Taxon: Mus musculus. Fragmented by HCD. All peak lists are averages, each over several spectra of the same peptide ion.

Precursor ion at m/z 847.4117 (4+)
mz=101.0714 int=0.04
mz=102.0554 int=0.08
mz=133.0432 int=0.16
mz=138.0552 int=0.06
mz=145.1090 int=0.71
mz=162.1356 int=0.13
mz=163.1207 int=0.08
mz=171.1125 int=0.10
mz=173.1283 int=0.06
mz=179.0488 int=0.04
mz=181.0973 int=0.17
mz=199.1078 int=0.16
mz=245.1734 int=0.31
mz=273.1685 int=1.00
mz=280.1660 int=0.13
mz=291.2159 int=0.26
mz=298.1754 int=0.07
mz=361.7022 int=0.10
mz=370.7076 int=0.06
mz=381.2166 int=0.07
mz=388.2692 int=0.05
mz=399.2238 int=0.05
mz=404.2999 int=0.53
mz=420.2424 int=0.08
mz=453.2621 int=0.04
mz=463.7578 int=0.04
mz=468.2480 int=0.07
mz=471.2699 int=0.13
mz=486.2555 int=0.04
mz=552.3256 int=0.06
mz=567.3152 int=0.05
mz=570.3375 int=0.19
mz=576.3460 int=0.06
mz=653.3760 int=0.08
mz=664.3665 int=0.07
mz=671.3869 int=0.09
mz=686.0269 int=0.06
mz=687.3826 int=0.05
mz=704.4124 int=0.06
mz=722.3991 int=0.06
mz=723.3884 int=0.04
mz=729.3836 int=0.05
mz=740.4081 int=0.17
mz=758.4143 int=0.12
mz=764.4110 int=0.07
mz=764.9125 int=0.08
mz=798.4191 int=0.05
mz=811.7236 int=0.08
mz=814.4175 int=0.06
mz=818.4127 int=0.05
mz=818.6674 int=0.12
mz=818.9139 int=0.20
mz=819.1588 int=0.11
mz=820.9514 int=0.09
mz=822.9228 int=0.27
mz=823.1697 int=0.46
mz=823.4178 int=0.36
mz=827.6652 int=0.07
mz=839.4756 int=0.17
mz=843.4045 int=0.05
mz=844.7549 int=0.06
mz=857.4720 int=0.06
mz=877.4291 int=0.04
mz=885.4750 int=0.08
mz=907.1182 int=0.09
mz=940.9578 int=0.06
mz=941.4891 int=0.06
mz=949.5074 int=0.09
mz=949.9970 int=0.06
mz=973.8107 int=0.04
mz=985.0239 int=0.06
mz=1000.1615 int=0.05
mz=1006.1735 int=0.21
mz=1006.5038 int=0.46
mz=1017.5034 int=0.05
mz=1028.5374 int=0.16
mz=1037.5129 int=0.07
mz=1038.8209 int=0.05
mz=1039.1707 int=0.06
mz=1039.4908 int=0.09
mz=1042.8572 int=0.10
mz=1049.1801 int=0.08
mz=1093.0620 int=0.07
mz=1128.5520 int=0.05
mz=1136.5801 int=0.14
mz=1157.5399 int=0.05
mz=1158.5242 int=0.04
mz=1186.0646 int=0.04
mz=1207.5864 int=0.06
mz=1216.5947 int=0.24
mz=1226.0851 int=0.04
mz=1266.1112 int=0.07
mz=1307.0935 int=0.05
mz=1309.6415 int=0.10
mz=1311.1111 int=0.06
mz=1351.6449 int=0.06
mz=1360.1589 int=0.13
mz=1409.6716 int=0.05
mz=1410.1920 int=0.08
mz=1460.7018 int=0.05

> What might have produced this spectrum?
[iTRAQ4plex]-QPTVTSVC[Carbamidomethyl]SESAQELAEGQRRGS[Phospho]QGDIK[iTRAQ4plex] (secure)

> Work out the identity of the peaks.
101.0714 Imm-Q; 102.0554 Imm-E; 133.0432 Imm-C(cam); 145.1090 intact tag; 171.1125 internal PT-CO; 181.0973 internal PT-H2O; 199.1078 internal PT; 245.1734 a1; 273.1685 b1; 280.1660 y4-NH3++; 291.2159 y1; 298.1754 internal PTV; 399.2238 internal PTVT; 404.2999 y2; 453.2621 b3-H2O; 471.2699 b3; 486.2555 internal PTVTS; 552.3256 b4-H2O; 570.3375 b4; 576.3460 y4; 653.3760 b5-H2O; 664.3665 y11-H3PO4++; 671.3869 b5; 687.3826 y5-NH3; 704.4124 y5; 740.4081 b6-H2O; 758.4143 b6; 764.4110 y13-H3PO4++; 764.9125 y13-H3PO4++ M+1; 820.9514 y14-H3PO4++; 822.9228 p-H3PO4++++; 823.1697 p-H3PO4++++ M+1; 823.4178 p-H3PO4++++ M+2; 839.4756 b7-H2O; 857.4720 b7; 885.4750 y15-H3PO4++; 949.5074 y16-H3PO4++; 949.9970 y16-H3PO4++ M+1; 985.0239 y17-H3PO4++; 1006.5038 y26+++; 1017.5034 b8; 1028.5374 y18-H3PO4++; 1038.8209 y27+++; 1039.1707 y27+++ M+1; 1039.4908 y27+++ M+2; 1093.0620 y19-H3PO4++; 1136.5801 y20-H3PO4++; 1216.5947 b10-NH3; 1266.1112 y22-H3PO4++; 1309.6415 y23-H3PO4++; 1351.6449 y10-NH3; 1360.1589 y24-H3PO4++; 1409.6716 y25-H3PO4++; 1410.1920 y25-H3PO4++ M+1

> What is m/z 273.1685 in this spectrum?
The ion b1 accounts for m/z 273.1685: the first residue (Q), charge 1+.

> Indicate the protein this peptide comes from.
PDZ and LIM domain protein 5 (Pdlim5, Q8CI51), residues 206 to 233.

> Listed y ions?
y1, y2, y4, y5, y26 and y27.

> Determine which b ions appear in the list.
b1, b3, b4, b5, b6, b7 and b8.